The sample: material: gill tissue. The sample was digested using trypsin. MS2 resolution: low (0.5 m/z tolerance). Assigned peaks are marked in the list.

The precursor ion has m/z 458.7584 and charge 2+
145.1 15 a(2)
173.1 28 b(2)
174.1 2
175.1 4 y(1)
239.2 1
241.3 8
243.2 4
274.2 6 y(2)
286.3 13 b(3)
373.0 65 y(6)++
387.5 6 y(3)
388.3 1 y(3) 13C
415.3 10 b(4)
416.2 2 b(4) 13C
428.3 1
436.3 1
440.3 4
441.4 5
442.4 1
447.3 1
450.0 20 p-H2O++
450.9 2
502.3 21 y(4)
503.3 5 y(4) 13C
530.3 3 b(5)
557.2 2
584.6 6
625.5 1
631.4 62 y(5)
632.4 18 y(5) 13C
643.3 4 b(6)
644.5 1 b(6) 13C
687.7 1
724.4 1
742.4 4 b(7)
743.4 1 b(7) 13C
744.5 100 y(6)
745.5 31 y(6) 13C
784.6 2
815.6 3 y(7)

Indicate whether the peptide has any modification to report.
Modifications to report: none.

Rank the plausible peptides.
1. TAIEDLVR, 99%